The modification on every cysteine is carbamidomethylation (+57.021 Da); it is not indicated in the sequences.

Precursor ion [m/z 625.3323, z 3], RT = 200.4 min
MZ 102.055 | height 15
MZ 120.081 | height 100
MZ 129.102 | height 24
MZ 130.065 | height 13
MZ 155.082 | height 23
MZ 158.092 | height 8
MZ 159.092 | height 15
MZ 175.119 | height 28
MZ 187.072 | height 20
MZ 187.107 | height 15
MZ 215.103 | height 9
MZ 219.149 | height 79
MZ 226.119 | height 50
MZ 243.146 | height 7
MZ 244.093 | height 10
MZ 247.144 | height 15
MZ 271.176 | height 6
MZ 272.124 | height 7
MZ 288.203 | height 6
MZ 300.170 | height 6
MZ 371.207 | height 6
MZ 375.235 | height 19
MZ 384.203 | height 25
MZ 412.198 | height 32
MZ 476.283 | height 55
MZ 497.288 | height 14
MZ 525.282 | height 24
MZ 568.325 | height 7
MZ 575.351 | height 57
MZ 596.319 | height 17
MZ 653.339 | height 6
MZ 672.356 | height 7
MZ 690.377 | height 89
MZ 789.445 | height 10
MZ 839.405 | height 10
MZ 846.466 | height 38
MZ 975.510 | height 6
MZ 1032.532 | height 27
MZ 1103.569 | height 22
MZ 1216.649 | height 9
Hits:
1. FVPGAWLAGEGVDVTSLR - secure, 99%
Modified residues: none
Molecular formula: C86H132N22O25
Calculated monoisotopic mass: 1872.9734 Da
Precursor error: +0.9 ppm
Bond coverage: 13 of 17
Source protein: Perforin-1 (PRF1, P14222)
Residues: 37-54
Assigned peaks:
120.081  imm(F)
690.377  y6
219.149  a2
575.351  y5
476.283  y4
226.119  internal PGA
846.466  y8
412.198  internal PGAW
175.119  y1
1032.532  y10
525.282  internal PGAWL
155.082  internal PG
1103.569  y11
187.072  internal GE
375.235  y3
596.319  internal PGAWLA
247.144  b2
102.055  imm(E)
187.107  internal VD-CO
159.092  imm(W)
789.445  y7
244.093  internal GEG
1216.649  y12
215.103  internal VD
158.092  y1-NH3
272.124  internal GVD
288.203  y2
271.176  y2-NH3
975.510  y9
300.170  internal WL
371.207  internal AWL

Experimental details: Sample species: Homo sapiens. Sample conditions: material: peripheral blood mononuclear cells; treatment: inflammatory stimulation; extract: nuclear proteins; method: Q Exactive LC-MS/MS. enzyme=trypsin. Dissociation method: HCD.